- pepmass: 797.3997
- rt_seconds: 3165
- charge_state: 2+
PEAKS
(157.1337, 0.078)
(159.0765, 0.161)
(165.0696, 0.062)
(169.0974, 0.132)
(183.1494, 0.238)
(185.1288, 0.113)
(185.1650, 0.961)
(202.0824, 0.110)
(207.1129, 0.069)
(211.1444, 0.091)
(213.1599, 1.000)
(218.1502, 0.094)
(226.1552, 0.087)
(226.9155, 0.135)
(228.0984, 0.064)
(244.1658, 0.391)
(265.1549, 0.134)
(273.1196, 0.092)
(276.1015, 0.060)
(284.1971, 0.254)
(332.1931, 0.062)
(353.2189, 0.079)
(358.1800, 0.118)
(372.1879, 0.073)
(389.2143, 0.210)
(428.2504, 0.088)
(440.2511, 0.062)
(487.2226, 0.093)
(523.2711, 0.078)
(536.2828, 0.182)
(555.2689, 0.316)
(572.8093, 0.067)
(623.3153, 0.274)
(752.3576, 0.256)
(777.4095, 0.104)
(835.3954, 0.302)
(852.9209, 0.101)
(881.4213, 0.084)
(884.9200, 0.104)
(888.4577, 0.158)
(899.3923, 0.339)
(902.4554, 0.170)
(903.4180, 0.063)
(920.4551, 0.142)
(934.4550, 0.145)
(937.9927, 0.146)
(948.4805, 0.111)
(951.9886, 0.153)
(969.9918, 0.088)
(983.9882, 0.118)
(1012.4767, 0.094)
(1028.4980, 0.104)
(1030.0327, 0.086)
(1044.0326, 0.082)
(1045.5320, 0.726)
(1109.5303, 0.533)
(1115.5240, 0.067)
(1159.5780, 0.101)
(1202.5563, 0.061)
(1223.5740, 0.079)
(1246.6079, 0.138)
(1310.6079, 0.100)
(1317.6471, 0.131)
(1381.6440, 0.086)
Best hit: VLASNPIM[+15.9949]ESFGNAK, probability 0.99
Modified residues: oxidation on M8
Calculated monoisotopic mass: 1592.7868 Da
Error: -1.3 ppm
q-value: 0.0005
Protein match: Myosin heavy chain V (MyoV, Q9U487)
Position in protein: 196-210
Marked peaks: 213.1599 b2, 185.1650 a2, 1045.5320 y10-CH4SO, 1109.5303 y10, 899.3923 y8, 555.2689 y10²⁺, 835.3954 y8-CH4SO, 623.3153 y6, 752.3576 y7, 284.1971 b3, 183.1494 PI-CO internal, 389.2143 y4, 536.2828 y5, 159.0765 AS internal, 1246.6079 y12-CH4SO, 1317.6471 y13-CH4SO, 358.1800 PIM[+15.9949] internal, 185.1288 LA internal, 948.4805 y9-CH4SO, 202.0824 SN internal, 1159.5780 y11-CH4SO, 1310.6079 y12, 1012.4767 y9, 218.1502 y2, 487.2226 PIM[+15.9949]E internal, 273.1196 ASN internal, 211.1444 PI internal, 1381.6440 y13, 353.2189 b4-H2O, 1223.5740 y11, 523.2711 y10-CH4SO²⁺, 157.1337 LA-CO internal, 372.1879 y4-NH3, 332.1931 y3

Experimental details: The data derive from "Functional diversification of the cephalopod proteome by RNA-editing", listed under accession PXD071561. Sample: Doryteuthis pealeii. The peptides come from proteins digested with trypsin. For these measurements the instrument was Orbitrap Exploris 480 and fragmentation was done by HCD.